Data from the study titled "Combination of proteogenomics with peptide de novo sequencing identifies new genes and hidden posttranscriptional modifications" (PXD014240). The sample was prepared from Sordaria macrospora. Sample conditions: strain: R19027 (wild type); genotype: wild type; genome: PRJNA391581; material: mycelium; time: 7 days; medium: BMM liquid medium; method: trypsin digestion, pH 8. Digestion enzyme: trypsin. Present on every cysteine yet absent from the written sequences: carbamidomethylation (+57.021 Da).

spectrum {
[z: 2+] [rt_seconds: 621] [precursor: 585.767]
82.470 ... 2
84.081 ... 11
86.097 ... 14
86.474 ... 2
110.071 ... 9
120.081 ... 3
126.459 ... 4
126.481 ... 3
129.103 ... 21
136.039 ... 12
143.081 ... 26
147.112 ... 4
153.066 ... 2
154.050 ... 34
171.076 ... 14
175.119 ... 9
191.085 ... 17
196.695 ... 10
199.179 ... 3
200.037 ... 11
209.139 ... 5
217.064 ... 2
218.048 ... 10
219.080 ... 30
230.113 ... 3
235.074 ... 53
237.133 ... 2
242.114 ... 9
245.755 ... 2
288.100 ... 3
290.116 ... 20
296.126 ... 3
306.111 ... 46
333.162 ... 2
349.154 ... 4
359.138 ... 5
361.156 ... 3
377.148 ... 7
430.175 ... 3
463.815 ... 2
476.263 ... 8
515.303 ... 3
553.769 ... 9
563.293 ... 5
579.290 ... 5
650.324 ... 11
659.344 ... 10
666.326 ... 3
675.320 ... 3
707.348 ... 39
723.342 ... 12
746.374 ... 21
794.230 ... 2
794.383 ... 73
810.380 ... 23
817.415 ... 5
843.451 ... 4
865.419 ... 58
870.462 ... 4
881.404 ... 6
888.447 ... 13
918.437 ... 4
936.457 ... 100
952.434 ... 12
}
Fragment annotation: 175.119 [y_1 +R], 476.263 [y_4 +GML], 563.293 [y_5 +S], 650.324 [y_6 +S], 707.348 [y_7 +G], 794.383 [y_8 +S], 865.419 [y_9 +A], 936.457 [y_10 +A], 235.074 [b_2 +SM(+15.99)], 306.111 [b_3 +A], 377.148 [b_4 +A], 918.437 [y_10-H2O], 171.076 [b_2-CH4SO], 217.064 [b_2-H2O], 242.114 [b_3-CH4SO], 288.100 [b_3-H2O], 359.138 [b_4-H2O], 349.154 [a_4], 553.769 [prec-CH4SO^2+], 143.081 [AA internal], 191.085 [M(+15.99)A-CO internal], 219.080 [M(+15.99)A internal], 230.113 [AAS internal], 290.116 [M(+15.99)AA internal], 86.097 [imm(L/I)]
Possible peptides:
- SM(+15.99)AASGSSGMLR: 99%
Mods: oxidation on M2
Formula: C44H79N15O18S2
Share of listed intensity explained: 66%
Cleavages seen: 8 of 11
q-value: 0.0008
From protein: Fruit body lectin homologue (tap1, Q50IV4)
Protein positions: 44-55
Organism: Sordaria macrospora
Measured neutral mass: 1169.519 Da
Cleavage: one end was not made by the enzyme
Order not fixed by the main ion series: S1-M2, G9-L11